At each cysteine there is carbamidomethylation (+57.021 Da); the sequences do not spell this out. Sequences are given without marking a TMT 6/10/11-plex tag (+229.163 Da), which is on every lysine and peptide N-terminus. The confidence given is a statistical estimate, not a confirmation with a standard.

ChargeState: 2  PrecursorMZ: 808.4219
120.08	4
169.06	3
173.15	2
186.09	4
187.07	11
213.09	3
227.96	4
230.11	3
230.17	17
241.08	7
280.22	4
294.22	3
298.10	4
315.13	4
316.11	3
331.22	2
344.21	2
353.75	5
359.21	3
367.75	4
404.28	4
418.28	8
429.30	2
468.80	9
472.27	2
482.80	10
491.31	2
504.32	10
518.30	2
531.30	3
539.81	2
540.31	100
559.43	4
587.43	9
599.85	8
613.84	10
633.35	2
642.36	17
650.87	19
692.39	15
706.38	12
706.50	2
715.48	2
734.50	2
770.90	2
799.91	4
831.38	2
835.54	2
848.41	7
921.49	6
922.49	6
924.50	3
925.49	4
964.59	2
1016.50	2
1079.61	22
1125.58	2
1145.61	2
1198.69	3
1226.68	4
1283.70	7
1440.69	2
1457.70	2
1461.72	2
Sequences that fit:
* KFTEDFGQEG (confidence 0.99)
Mods: only the fixed ones | Calculated mass: 1614.8295 Da | Mass error: -0.2 ppm | Bonds covered: 9 of 9 | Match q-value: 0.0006 | Protein: vesicle-fusing ATPase (Vps4, Q9Y162) | Residues: 433-442 | Taxon: Drosophila melanogaster | Precursor neutral mass: 1614.829 Da | Order not fixed by the main ion series: none
Peak labels: 120.08 = immonium F, 186.09 = internal GQ, 187.07 = y2-18, 230.17 = cleaved tag, 315.13 = y3-18, 316.11 = y3-17, 531.30 = b5-18^2, 540.31 = b5^2, 559.43 = a1, 587.43 = b1, 613.84 = b6^2, 633.35 = b7-18^2, 642.36 = b7^2, 706.38 = b8^2, 706.50 = a2, 734.50 = b2, 770.90 = b9^2, 799.91 = precursor-17^2, 835.54 = b3, 964.59 = b4, 1079.61 = b5, 1198.69 = a6, 1226.68 = b6, 1283.70 = b7

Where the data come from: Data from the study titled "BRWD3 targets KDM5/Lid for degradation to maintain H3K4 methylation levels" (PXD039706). Species sampled: Drosophila melanogaster. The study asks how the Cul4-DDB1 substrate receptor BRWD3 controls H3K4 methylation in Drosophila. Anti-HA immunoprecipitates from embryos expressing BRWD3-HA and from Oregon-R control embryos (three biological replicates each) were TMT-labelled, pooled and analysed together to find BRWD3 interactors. For digestion, trypsin was used. Which instrument and fragmentation? Orbitrap Fusion and HCD.